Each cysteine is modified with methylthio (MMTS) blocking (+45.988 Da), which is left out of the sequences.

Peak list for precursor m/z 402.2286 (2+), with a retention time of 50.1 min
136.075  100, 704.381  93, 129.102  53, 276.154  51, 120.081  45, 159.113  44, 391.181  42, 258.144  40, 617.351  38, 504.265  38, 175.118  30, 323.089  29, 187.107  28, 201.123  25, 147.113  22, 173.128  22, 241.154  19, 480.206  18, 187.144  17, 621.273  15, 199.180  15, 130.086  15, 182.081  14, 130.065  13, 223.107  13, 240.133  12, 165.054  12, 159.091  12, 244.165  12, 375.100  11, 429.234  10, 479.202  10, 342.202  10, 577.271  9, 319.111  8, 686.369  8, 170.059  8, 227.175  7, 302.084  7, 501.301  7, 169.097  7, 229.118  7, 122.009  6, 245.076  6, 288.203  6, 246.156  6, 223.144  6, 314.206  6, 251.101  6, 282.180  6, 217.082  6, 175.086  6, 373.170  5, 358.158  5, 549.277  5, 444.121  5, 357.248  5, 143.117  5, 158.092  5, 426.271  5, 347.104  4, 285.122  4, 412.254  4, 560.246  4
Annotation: y1 +K at 147.113, y2 +E at 276.154, y3 +D at 391.181, y4 +L at 504.265, y5 +L at 617.351, y6 +S at 704.381, b2 +VS at 187.107, y1-H2O at 129.102, y1-NH3 at 130.086, y2-H2O at 258.144, y3-H2O at 373.170, y6-H2O at 686.369, b2-H2O at 169.097, b3-H2O at 282.180, a2 at 159.113, internal SLL at 314.206, internal LLD at 342.202, internal LDE at 358.158, internal SLLD at 429.234
Best match: VSLLDEK
Estimated confidence: 0.99
PTMs: none; Chemical formula: C35H62N8O13; Theoretical neutral mass: 802.4436 Da; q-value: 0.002; Measured neutral mass: 802.443 Da; Residues the ladder does not order: none

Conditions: The sample under study is from Marchantia polymorpha. Digestion was done with trypsin. Peptides were fragmented with HCD and the spectra were recorded on Orbitrap Exploris 480.